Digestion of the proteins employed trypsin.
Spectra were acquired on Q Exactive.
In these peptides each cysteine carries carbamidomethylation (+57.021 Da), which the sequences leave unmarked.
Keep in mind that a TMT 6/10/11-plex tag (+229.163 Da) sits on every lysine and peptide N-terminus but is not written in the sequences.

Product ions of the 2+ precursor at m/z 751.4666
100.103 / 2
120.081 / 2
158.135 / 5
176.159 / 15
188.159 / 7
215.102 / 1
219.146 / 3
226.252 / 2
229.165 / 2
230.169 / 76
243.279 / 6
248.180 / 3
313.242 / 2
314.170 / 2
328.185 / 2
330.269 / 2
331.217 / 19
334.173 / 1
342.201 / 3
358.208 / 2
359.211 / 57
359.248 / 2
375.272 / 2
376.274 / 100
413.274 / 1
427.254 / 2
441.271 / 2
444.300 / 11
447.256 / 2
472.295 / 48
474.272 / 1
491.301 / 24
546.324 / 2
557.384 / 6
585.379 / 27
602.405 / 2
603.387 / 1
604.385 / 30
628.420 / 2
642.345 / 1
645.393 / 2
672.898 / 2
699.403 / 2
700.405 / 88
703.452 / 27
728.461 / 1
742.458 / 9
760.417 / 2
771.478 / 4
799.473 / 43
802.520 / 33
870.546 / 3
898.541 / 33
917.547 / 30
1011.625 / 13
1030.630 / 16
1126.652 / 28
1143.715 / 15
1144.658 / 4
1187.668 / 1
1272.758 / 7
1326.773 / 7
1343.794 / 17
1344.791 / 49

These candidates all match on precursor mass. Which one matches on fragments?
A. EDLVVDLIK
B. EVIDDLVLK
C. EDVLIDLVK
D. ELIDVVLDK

Choice D, ELIDVVLDK. Matched fragment ions of the b and y series: 4 for A, 4 for B, 6 for C and 16 for D.

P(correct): 0.99
Annotated peaks: int(DV) = 215.10, whole tag = 230.17, int(DVV) = 314.17, int(IDV) = 328.19, a1 = 331.22, int(LID) = 342.20, b1 = 359.21, y1-NH3 = 359.25, y1 = 376.27, int(IDVV) = 427.25, int(LIDV) = 441.27, a2 = 444.30, b2 = 472.30, y2-NH3 = 474.27, y2 = 491.30, a3 = 557.38, b3 = 585.38, y3 = 604.39, b4 = 700.41, y4 = 703.45, precursor-H2O++ = 742.46, a5 = 771.48, b5 = 799.47, y5 = 802.52, a6 = 870.55, b6 = 898.54, y6 = 917.55, b7 = 1011.63, y7 = 1030.63, b8 = 1126.65, y8 = 1143.72